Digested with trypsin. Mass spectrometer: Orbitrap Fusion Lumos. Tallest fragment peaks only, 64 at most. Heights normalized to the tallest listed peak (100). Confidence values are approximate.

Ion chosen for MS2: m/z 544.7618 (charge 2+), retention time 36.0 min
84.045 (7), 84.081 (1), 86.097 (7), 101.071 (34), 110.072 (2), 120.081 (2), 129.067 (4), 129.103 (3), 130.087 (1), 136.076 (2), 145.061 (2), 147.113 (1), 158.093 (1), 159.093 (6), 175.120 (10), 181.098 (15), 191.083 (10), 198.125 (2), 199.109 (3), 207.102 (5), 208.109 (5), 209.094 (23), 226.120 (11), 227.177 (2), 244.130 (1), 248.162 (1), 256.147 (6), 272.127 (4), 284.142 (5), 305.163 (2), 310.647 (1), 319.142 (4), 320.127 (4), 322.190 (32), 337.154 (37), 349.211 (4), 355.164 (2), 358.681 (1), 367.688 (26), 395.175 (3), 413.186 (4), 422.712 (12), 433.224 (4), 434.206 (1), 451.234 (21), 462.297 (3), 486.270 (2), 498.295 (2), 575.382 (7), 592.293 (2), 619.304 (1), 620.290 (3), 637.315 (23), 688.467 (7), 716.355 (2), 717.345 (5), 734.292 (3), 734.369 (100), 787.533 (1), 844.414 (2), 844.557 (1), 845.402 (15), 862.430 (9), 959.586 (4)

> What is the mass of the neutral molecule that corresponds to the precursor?
Multiplying (m/z − 1.00728) by 2 gives a neutral mass of 1087.509 Da.

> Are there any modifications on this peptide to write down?
No, nothing to report.

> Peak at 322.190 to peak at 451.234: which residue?
The residue mass of glutamate (E) is 129.043, which matches the gap of 129.044.

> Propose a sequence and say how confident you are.
EPQPWEFR
Certainty: 99%

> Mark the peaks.
175.12	y1
322.19	y2
451.23	y3
637.32	y4
734.37	y5
367.69	y5(2+)
862.43	y6
355.16	b3
158.09	y1-NH3
305.16	y2-NH3
433.22	y3-H2O
619.30	y4-H2O
310.65	y4-NH3(2+)
716.36	y5-H2O
717.35	y5-NH3
358.68	y5-H2O(2+)
844.41	y6-H2O
845.40	y6-NH3
422.71	y6-H2O(2+)
209.09	b2-H2O
337.15	b3-H2O
434.21	b4-H2O
620.29	b5-H2O
199.11	a2
198.13	PQ-CO internal
226.12	PQ internal
256.15	PW-CO internal
284.14	PW internal
395.18	PWE-H2O internal
413.19	PWE internal
84.05	immonium E-H2O
101.07	immonium Q
120.08	immonium F
159.09	immonium W

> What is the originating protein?
Zinc metalloprotease (rseP, A0A2D3LJ15), residues 96 to 103; number of other genes with the same peptide: 2.

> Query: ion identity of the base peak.
Ion y5 is the peak at m/z 734.369: the last 5 residues (PWEFR), charge 1+.

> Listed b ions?
b3.

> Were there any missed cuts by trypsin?
Missed sites: 0.